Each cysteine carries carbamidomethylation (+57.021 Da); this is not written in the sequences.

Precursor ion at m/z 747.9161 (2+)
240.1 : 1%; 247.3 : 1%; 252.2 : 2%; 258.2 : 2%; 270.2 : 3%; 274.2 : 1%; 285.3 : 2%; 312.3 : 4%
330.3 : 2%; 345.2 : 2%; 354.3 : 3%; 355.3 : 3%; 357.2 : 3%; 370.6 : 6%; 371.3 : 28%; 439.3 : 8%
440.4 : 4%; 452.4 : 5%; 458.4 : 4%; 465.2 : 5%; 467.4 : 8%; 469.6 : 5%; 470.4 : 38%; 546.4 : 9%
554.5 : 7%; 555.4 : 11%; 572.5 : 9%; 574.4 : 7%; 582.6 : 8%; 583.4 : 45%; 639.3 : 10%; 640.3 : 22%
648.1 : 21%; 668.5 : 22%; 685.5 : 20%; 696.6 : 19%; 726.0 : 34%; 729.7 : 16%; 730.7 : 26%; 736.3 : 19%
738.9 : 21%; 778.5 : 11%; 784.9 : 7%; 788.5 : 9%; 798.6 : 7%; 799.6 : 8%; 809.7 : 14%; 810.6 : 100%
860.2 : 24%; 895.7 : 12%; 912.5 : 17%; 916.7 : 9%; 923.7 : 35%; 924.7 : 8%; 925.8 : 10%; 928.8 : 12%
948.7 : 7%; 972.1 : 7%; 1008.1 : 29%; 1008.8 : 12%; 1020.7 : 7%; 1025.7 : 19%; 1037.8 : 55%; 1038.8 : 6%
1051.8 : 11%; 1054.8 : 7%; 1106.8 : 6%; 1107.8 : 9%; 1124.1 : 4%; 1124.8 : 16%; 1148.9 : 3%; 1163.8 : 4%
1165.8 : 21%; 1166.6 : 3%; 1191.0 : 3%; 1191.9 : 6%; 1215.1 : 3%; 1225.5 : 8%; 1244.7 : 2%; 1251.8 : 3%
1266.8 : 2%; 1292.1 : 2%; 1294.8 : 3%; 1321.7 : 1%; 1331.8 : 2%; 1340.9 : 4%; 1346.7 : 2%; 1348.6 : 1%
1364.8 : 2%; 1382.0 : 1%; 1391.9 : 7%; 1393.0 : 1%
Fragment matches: y2 at 270.2, y3 at 371.3, y4 at 470.4, y5 at 583.4, y6 at 696.6, y7 at 810.6, y8 at 923.7, y9 at 1037.8, y10 at 1165.8, y11 at 1294.8, y11²⁺ at 648.1, b3 at 330.3, b4 at 458.4, b5 at 572.5, b6 at 685.5, b7 at 799.6, b8 at 912.5, b9 at 1025.7, b10 at 1124.8, b12 at 1340.9, y3-NH3 at 354.3, y4-H2O at 452.4, y9-NH3 at 1020.7, b3-H2O at 312.3, b5-H2O at 554.5, b5-NH3 at 555.4, b6-NH3 at 668.5, b8-NH3 at 895.7, b10-H2O at 1106.8, b10-NH3 at 1107.8, parent-H2O²⁺ at 738.9, y8 13C at 924.7, y9 13C at 1038.8
Best match: LSEQNINIIVTDK[Label:13C(6)15N(2)], confident, 99%
Elemental formula: C58[13C]6H111N15[15N]2O23; Monoisotopic mass: 1493.8181 Da; Backbone bonds with an ion: 11 of 12; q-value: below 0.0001; Species: Staphylococcus aureus; Precursor neutral mass: 1493.818 Da

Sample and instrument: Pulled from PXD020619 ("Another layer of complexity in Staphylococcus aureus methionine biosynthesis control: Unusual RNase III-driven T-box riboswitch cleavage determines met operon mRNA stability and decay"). Species sampled: Staphylococcus aureus subsp. aureus str. Newman. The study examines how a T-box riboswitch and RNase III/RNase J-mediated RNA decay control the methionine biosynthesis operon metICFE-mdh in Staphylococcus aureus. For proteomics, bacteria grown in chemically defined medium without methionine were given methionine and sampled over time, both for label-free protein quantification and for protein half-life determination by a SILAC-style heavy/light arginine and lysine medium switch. The digesting enzyme was trypsin. MS2 resolution: low (0.5 m/z tolerance).